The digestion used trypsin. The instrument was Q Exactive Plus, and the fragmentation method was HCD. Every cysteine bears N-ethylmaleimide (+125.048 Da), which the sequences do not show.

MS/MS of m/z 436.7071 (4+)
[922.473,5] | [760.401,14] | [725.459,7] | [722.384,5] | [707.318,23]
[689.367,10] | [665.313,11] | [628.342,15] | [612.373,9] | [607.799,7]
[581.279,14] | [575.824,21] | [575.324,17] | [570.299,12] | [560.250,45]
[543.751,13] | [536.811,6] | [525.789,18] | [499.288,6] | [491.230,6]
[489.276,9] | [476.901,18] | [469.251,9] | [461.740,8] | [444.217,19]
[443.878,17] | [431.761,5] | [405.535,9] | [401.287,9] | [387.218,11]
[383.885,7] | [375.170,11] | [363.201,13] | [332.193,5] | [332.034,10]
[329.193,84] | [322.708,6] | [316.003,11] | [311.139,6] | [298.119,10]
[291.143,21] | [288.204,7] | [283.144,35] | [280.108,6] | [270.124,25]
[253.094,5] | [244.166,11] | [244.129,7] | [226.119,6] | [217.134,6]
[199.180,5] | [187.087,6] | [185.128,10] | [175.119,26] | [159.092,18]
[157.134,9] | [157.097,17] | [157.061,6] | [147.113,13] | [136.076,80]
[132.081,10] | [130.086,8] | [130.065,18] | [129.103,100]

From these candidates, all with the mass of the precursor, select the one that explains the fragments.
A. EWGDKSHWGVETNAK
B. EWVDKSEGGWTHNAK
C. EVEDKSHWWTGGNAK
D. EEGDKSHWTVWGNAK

B fits best.

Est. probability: 99%
Peaks accounted for: 147.113 = y1 | 332.193 = y3 | 469.251 = y4 | 570.299 = y5 | 543.751 = y10^2 | 607.799 = y11^2 | 405.535 = y11^3 | 665.313 = y12^2 | 443.878 = y12^3 | 476.901 = y13^3 | 129.103 = y1-18 | 130.086 = y1-17 | 491.230 = y9-18^2 | 298.119 = b2-18 | 159.092 = imm W
Looks chimeric with: GVVKDIIHDPGR (3+, m/z 435.91): 157.097 = b2 | 175.119 = y1 | 329.193 = y3 | 444.217 = y4 | 499.288 = b5 | 581.279 = y5 | 612.373 = b6 | 725.459 = b7 | 922.473 = y8